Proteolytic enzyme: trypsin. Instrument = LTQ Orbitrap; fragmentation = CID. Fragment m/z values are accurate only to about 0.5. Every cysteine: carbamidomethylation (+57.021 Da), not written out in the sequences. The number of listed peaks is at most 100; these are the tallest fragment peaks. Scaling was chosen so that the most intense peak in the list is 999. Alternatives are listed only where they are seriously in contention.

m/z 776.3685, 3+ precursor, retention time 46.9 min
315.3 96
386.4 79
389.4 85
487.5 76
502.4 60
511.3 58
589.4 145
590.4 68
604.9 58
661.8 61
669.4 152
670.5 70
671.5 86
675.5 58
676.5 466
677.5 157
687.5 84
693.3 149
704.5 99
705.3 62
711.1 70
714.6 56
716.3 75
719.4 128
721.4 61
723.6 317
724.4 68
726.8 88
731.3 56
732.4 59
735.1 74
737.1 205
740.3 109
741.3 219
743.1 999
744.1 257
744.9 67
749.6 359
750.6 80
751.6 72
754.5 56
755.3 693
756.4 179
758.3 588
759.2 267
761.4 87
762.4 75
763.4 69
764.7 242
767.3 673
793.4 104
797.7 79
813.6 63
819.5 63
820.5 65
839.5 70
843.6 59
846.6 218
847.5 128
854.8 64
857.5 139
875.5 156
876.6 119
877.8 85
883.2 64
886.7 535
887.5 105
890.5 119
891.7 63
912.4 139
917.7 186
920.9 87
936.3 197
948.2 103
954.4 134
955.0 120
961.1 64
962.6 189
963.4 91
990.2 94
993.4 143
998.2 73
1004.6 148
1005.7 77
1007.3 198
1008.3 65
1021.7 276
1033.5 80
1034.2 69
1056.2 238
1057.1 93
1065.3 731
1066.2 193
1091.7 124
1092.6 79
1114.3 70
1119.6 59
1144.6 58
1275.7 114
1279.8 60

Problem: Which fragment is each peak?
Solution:
315.3,y3+
386.4,y4+
604.9,b11++
669.4,b12++
693.3,y12++
743.1,b13++ or y20+++
793.4,y14++
843.6,y8+
886.7,y15++
920.9,b16++
936.3,y16++
962.6,b17-H2O++
993.4,y17++
1007.3,b18++
1021.7,y18++
1065.3,y19++
1119.6,y10+

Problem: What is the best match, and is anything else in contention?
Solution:
#1 TPSGNVWVTHEEM[+15.9949]ENLTAPAK, 0.99